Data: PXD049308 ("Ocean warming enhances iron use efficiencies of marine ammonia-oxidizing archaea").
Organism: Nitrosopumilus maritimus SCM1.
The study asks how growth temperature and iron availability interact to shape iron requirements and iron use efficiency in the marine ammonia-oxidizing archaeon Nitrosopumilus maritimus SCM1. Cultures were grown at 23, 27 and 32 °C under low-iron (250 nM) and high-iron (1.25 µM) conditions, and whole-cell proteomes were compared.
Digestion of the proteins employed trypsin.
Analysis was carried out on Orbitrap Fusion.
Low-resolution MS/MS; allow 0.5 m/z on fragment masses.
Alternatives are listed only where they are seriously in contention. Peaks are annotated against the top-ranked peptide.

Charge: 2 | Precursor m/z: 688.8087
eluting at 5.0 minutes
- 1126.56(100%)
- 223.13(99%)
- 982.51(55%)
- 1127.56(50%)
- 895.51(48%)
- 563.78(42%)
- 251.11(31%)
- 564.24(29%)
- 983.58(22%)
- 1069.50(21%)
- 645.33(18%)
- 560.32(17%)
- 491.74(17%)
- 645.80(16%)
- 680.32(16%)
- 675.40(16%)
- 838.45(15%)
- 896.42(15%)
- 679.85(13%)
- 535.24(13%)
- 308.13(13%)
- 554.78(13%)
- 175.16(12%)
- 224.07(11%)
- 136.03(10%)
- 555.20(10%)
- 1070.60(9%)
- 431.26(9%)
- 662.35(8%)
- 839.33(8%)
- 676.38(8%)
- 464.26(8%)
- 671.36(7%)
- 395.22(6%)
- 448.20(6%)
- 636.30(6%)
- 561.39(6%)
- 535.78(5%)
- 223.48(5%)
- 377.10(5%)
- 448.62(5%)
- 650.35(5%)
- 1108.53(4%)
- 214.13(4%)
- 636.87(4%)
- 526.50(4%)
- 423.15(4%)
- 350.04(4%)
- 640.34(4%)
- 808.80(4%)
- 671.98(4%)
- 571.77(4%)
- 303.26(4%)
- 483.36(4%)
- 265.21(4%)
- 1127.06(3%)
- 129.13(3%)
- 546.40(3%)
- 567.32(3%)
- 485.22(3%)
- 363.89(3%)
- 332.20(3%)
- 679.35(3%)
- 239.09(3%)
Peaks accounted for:
1126.56	y10
223.13	a2
982.51	y8
895.51	y7
563.78	y10^2
251.11	b2
983.58	y8 isotope
1069.50	y9
645.33	y11^2
560.32	y4
491.74	y8^2
675.40	y5
838.45	y6
896.42	y7 isotope
679.85	parent-H2O^2
535.24	y9^2
308.13	b3
554.78	y10-H2O^2
175.16	y1
136.03	imm. Y
1070.60	y9 isotope
431.26	y3
839.33	y6 isotope
676.38	y5 isotope
464.26	b5-H2O
395.22	b4
448.20	y7^2
561.39	y4 isotope
377.10	b4-H2O
1108.53	y10-H2O
303.26	y2
Match: SYGSSGYDEQKR
Reliability: 0.99
Modifications: none
Formula: C57H85N17O23
Intensity explained: 73%
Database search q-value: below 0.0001
Species: Nitrosopumilus maritimus
Neutral mass: 1375.603 Da